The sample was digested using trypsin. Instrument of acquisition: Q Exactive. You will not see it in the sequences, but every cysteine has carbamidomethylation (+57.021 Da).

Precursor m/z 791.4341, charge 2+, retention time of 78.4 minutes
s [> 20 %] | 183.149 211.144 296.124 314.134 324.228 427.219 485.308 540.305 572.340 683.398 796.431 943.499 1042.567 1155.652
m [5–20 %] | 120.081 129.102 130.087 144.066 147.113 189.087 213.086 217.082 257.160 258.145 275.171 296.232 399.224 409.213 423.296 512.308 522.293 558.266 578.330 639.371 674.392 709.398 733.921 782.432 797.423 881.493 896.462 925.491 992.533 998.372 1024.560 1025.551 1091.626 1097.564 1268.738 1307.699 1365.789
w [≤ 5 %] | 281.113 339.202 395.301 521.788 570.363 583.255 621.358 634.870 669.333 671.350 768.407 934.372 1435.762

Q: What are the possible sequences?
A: DTPLIVFSHSPLQK [almost certain]

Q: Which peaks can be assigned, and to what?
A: [(120.081, "imm(F)"), (129.102, "y1-H2O+"), (130.087, "y1-NH3+"), (147.113, "y1+"), (183.149, "int PL-CO"), (189.087, "a2+"), (211.144, "int PL"), (217.082, "b2+"), (257.160, "y2-H2O+"), (258.145, "y2-NH3+"), (275.171, "y2+"), (296.124, "b3-H2O+"), (314.134, "b3+"), (324.228, "int PLI"), (339.202, "int PLQ"), (399.224, "a4+"), (409.213, "b4-H2O+"), (423.296, "int PLIV"), (427.219, "b4+"), (485.308, "y4+"), (512.308, "a5+"), (521.788, "y9++"), (522.293, "b5-H2O+"), (540.305, "b5+"), (570.363, "int PLIVF"), (572.340, "y5+"), (578.330, "y10++"), (621.358, "b6-H2O+"), (634.870, "y11++"), (639.371, "b6+"), (674.392, "y12-H2O++"), (683.398, "y12++"), (709.398, "y6+"), (733.921, "y13++"), (782.432, "precursor-H2O++"), (796.431, "y7+"), (925.491, "y8-H2O+"), (943.499, "y8+"), (1024.560, "y9-H2O+"), (1025.551, "y9-NH3+"), (1042.567, "y9+"), (1097.564, "b10+"), (1155.652, "y10+"), (1268.738, "y11+"), (1307.699, "b12+"), (1365.789, "y12+"), (1435.762, "b13+")]

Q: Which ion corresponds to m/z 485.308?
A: The ion observed at m/z 485.308 is y4+. It represents the last 4 residues (PLQK), charge 1+.

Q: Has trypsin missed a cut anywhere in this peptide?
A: There are none.

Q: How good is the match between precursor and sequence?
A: Computed m/z 791.4354, giving -1.6 ppm error.